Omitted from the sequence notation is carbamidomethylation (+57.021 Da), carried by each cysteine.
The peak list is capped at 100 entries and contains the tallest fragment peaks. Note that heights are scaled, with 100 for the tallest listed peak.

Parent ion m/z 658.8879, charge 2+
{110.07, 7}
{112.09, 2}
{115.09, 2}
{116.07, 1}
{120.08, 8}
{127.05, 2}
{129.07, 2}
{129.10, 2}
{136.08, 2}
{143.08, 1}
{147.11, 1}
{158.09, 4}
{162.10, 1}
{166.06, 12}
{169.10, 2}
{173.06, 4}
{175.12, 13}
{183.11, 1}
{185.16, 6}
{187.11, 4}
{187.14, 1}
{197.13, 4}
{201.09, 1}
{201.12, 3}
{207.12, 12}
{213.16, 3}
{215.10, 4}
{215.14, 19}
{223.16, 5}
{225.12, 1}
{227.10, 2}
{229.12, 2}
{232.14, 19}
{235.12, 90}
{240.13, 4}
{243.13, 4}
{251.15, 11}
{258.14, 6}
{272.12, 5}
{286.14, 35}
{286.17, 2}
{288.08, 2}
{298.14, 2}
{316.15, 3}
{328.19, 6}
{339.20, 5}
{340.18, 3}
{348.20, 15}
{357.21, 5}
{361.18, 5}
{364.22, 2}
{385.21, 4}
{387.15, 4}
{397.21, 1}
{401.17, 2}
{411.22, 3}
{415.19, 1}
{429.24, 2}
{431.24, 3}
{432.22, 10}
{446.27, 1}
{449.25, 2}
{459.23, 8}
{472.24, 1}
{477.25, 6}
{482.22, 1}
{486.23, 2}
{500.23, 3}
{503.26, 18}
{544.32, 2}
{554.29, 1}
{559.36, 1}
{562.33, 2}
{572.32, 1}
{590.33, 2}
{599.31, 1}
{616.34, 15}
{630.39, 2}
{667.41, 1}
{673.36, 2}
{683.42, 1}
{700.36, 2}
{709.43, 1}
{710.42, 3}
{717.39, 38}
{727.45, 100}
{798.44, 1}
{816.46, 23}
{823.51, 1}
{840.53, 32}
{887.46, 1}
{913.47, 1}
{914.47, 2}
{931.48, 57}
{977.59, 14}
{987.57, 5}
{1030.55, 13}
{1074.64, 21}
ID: EIPHLPALTGLR [secure, 99%]
Modified residues: none
Chemical formula: C60H101N17O16
Explained intensity: 35%
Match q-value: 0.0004
Measured neutral mass: 1315.761 Da
Marked peaks: 175.12 (y1) | 446.27 (y4) | 559.36 (y5) | 630.39 (y6) | 727.45 (y7) | 840.53 (y8) | 977.59 (y9) | 1074.64 (y10) | 243.13 (b2) | 340.18 (b3) | 477.25 (b4) | 590.33 (b5) | 158.09 (y1-NH3) | 429.24 (y4-NH3) | 709.43 (y7-H2O) | 710.42 (y7-NH3) | 823.51 (y8-NH3) | 225.12 (b2-H2O) | 459.23 (b4-H2O) | 572.32 (b5-H2O) | 215.14 (a2) | 449.25 (a4) | 562.33 (a5) | 286.17 (internal ALT) | 348.20 (internal IPH) | 110.07 (imm(H)) | 112.09 (imm(R-NH3))

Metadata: Organisms in this study: Spodoptera frugiperda and Trichoplusia ni. Digestion was done with trypsin. Where isotope peaks gave a fragment's charge, it was converted to its singly charged m/z.